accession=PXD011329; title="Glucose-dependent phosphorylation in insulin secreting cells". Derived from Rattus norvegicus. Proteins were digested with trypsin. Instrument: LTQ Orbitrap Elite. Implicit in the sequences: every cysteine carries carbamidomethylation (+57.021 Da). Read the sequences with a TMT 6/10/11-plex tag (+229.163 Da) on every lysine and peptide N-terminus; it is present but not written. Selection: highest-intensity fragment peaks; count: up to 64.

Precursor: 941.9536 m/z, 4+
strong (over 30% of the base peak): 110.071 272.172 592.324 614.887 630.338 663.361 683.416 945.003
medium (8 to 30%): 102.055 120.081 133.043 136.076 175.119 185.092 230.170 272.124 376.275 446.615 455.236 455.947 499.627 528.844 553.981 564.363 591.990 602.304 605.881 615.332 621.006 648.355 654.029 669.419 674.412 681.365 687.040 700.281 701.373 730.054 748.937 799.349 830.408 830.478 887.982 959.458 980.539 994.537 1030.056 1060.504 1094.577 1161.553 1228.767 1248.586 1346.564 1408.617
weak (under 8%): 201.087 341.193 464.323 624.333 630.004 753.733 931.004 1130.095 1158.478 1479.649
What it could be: {"KNIIEATHMYDNVAEACSTTEEVFNS[+79.9663]PR": "high, 99%"}
Modifications: phosphorylation on S26; Chemical formula: C152[13C]8H253N40[15N]2O56PS2; Calculated mass: 3763.7629 Da; Error: +6.0 ppm; Matched intensity: 85%; Bonds covered: 19 of 27; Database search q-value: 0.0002; Neutral mass: 3763.785 Da
Ion assignments:
mz,ion
102.055,imm E
110.071,imm H
120.081,imm F
133.043,imm C(cam)
136.076,imm Y
175.119,y1
201.087,internal EA
230.170,tag ion
272.124,internal AEA
272.172,y2
341.193,y3-H3PO4
455.236,y4-H3PO4
455.947,b8³⁺
464.323,b4²⁺
499.627,b9³⁺
528.844,b5²⁺
553.981,b10³⁺
564.363,b6²⁺
592.324,b11³⁺
602.304,y5-H3PO4
605.881,b7-H2O²⁺
614.887,b7²⁺
630.338,b12³⁺
663.361,b13³⁺
674.412,b8-H2O²⁺
683.416,b8²⁺
687.040,b14³⁺
700.281,y5
701.373,y6-H3PO4
730.054,b15³⁺
748.937,b9²⁺
753.733,b16³⁺
799.349,y6
830.408,y7-H3PO4
887.982,b11²⁺
945.003,b12²⁺
959.458,y8-H3PO4
994.537,b13²⁺
1030.056,b14²⁺
1060.504,y9-H3PO4
1094.577,b15²⁺
1130.095,b16²⁺
1158.478,y9
1161.553,y10-H3PO4
1228.767,b7
1248.586,y11-H3PO4
1346.564,y11
1408.617,y12-H3PO4
1479.649,y13-H3PO4